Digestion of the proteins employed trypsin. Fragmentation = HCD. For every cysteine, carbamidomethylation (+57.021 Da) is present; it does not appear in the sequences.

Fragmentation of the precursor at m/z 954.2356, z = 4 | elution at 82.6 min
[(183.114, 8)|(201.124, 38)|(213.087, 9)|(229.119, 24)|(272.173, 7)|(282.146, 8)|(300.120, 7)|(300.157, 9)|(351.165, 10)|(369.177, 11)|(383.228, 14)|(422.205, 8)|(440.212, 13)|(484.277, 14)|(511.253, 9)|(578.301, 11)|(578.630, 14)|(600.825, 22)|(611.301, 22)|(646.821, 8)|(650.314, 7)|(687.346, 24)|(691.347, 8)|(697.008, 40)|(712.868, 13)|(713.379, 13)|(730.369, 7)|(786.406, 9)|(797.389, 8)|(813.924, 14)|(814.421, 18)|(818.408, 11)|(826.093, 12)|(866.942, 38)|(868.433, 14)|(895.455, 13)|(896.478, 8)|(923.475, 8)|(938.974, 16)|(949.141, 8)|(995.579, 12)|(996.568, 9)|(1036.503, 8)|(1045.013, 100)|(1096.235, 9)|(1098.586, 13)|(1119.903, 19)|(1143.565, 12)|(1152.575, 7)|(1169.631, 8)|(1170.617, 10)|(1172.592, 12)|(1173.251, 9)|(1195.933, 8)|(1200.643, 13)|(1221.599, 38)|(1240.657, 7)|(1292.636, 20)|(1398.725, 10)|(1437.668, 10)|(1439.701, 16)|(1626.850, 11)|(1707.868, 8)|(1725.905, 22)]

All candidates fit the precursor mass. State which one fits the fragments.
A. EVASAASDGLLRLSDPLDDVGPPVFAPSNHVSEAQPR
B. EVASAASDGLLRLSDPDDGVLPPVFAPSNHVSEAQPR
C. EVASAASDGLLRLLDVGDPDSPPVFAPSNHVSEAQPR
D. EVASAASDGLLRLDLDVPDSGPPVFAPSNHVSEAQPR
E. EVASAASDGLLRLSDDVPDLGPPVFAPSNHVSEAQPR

(D)

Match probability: 99%
Assignments: 1045.013 (y20(2+)), 697.008 (y20(3+)), 201.124 (a2), 1221.599 (y11), 866.942 (y16(2+)), 229.119 (b2), 687.346 (y6), 611.301 (y11(2+)), 1725.905 (b17), 1292.636 (y12), 814.421 (b16(2+) iso1), 1439.701 (y13), 938.974 (y18(2+)), 813.924 (b16(2+)), 578.630 (y16(3+) iso1), 440.212 (b5-H2O), 895.455 (y17(2+)), 1626.850 (b16), 369.177 (b4-H2O), 818.408 (y15(2+)), 578.301 (y16(3+)), 1170.617 (b12), 1398.725 (b14), 786.406 (y7), 300.157 (b3), 213.087 (internal-PD), 511.253 (b6-H2O), 646.821 (y12(2+)), 691.347 (b14-NH3(2+)), 1036.503 (y20-NH3(2+)), 1195.933 (y35(3+)), 282.146 (b3-H2O), 923.475 (y8), 1707.868 (b34(2+)), 272.173 (y2), 300.120 (internal-PDS)